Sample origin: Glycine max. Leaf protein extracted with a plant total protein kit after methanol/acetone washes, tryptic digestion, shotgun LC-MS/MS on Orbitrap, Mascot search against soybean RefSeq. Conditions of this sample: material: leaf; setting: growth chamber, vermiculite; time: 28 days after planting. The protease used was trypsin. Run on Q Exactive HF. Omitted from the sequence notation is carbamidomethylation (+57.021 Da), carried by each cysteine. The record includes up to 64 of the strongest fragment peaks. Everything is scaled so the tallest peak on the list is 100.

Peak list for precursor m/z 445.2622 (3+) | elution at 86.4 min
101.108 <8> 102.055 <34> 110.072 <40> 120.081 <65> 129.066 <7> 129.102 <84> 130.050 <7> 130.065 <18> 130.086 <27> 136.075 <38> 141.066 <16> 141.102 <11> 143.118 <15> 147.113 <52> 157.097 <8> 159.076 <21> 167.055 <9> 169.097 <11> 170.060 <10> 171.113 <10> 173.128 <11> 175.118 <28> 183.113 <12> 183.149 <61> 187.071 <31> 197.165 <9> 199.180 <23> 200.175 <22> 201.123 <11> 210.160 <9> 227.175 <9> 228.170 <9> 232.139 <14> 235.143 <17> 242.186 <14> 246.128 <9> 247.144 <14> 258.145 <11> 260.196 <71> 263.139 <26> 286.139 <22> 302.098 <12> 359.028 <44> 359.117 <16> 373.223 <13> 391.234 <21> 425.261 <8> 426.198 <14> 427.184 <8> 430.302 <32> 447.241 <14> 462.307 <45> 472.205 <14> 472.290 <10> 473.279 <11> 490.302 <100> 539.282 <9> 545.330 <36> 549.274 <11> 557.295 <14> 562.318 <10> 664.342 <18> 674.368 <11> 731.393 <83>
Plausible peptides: {"KVYVIGEDGILK": "99%"}
Modifications: none
Elemental formula: C62H104N14O18
Theoretical neutral mass: 1332.7653 Da
Error: -0.4 ppm
Bond coverage: 9 of 11
Precursor neutral mass: 1332.765 Da
Order taken from the database: K1-V2, G9-I10
Fragment ions:
y1 147.113
y2 260.196
y4 430.302
y5 545.330
y6 674.368
y7 731.393
b2 228.170
b3 391.234
b4 490.302
y1-18 129.102
y1-17 130.086
y2-18 242.186
b2-18 210.160
b3-18 373.223
b4-18 472.290
b4-17 473.279
a1 101.108
a2 200.175
a4 462.307
internal-DGI 286.139
internal-GED 302.098
internal-GEDG 359.117
imm(E) 102.055
imm(Y) 136.075